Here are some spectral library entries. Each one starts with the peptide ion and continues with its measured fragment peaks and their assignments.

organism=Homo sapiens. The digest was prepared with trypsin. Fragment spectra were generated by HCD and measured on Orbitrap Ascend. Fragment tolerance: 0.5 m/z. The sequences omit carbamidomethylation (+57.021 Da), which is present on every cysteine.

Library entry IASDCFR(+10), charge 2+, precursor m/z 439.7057
129.10 233
130.09 93
136.03 167
137.11 215
157.12 260 (a2)
175.17 111
185.11 299 (y1 or b2)
226.15 140
250.16 135
296.30 93
305.20 153
314.13 159 (y2-H2O)
318.52 99
323.16 132
327.21 90
402.28 333
422.24 103
455.23 158
456.28 89
487.20 161
488.25 214
492.24 405 (y3)
499.22 103
500.34 112
504.25 116
552.32 135
553.29 195
601.34 134
607.25 110 (y4)
619.35 143
649.32 159
650.43 137
651.29 95
652.36 145
676.34 101 (b6-H2O or y5-H2O)
690.24 92
694.36 958 (y5)
722.48 103
747.46 659
765.43 1000 (y6)
Confidence in the match: 0.99

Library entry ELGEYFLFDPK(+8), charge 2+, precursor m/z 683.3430
129.08 136
130.10 113
135.99 296 (immonium Y)
137.11 193
159.03 154
170.08 156
185.19 115
186.12 197
187.05 601
197.11 224
215.14 700 (a2)
225.14 275 (b2-H2O)
233.06 115
234.10 146 (y2-H2O)
243.09 154 (b2)
252.11 1000 (y2)
283.10 109
300.14 98 (b3)
301.15 93
311.08 148
350.09 143
367.16 174 (y3)
411.18 276 (b4-H2O)
469.19 97
497.19 101
514.33 278 (y4)
523.29 116
528.29 99
568.13 128
574.31 128 (b5-H2O)
627.46 361 (y5)
671.43 105
686.46 126
721.46 96 (b6-H2O)
774.57 558 (y6)
879.66 97
937.58 371 (y7)
1123.60 477 (y9)
1133.72 114
1134.76 183
Confidence in the match: 0.99